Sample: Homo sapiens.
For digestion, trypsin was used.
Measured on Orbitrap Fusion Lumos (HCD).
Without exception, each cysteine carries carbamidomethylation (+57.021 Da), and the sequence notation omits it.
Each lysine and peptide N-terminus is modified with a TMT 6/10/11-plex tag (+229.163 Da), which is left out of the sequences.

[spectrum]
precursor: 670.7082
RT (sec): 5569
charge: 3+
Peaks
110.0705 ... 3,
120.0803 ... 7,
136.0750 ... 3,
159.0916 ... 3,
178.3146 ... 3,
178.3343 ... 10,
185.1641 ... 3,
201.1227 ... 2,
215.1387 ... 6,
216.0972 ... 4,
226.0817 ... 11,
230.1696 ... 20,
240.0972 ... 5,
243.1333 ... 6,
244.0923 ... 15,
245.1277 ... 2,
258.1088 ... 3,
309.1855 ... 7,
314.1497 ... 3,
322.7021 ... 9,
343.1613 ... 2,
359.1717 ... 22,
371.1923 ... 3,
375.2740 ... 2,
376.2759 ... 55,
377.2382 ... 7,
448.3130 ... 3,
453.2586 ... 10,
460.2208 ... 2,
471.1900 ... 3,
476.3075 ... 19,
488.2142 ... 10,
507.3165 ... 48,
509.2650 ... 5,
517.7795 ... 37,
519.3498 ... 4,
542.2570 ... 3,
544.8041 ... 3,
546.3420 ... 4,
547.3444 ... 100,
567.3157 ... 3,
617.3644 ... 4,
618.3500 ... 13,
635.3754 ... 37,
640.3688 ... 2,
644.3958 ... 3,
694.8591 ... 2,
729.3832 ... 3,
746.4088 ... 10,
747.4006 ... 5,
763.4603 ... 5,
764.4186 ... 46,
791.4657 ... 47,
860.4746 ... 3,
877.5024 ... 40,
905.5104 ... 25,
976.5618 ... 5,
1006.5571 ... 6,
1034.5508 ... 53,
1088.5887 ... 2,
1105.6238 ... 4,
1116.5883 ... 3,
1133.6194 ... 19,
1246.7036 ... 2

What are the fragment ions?
120.08	F immonium
215.14	IE-CO internal
216.10	NE-CO internal
226.08	NE-H2O internal
230.17	intact tag
240.10	EQ-H2O internal
243.13	IE internal
244.09	NE internal
245.13	PF internal
258.11	EQ internal
343.16	NEV internal
359.17	PFN internal
371.19	IEQ internal
376.28	y1+
377.24	b1+
448.31	a2+
476.31	b2+
488.21	PFNE internal
507.32	y2+
519.35	a3+
547.34	b3+
617.36	y3-H2O+
618.35	y3-NH3+
635.38	y3+
644.40	b4+
746.41	y4-H2O+
764.42	y4+
791.47	b5+
860.47	y5-NH3+
877.50	y5+
905.51	b6+
976.56	y6+
1006.56	a7+
1034.55	b7+
1088.59	y7-NH3+
1105.62	a8+
1116.59	b8-NH3+
1133.62	b8+
1246.70	b9+

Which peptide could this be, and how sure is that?
FVAPFNEVIEQMK
Confidence: 99%

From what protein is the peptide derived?
BRCA1-associated protein (BRAP, Q7Z569), residues 180 to 192.

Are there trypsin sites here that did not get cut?
Missed sites: 0.